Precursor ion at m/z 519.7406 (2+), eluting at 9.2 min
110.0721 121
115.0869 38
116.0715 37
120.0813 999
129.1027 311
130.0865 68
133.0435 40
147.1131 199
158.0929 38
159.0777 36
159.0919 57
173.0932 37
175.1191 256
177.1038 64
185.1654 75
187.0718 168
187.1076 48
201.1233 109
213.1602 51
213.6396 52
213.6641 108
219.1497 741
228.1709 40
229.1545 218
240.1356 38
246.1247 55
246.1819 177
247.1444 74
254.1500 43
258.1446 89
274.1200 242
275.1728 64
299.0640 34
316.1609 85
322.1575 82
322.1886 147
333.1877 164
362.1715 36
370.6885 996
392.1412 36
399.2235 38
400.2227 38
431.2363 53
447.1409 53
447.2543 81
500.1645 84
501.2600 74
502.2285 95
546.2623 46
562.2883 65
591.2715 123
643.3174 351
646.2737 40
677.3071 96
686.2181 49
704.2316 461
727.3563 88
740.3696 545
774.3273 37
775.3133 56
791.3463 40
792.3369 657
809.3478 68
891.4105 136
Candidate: FVN[Deamidated]DDTAQK - confident
Precursor error: +0.1 ppm
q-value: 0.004
Protein's organism: Danio rerio
Neutral mass: 1037.467 Da
Labelled peaks:
- 120.0813: imm. F
- 129.1027: y1-H2O
- 130.0865: y1-NH3
- 147.1131: y1
- 219.1497: a2
- 247.1444: b2
- 258.1446: y2-NH3
- 275.1728: y2
- 362.1715: b3
- 447.2543: y4
- 562.2883: y5
- 677.3071: y6
- 774.3273: y7-H2O
- 775.3133: y7-NH3
- 792.3369: y7
- 891.4105: y8

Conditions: The sample was obtained from Danio rerio. Experimental condition: material: gastrointestinal tract. Protease for the digest: trypsin. Instrument: Q Exactive HF, HCD.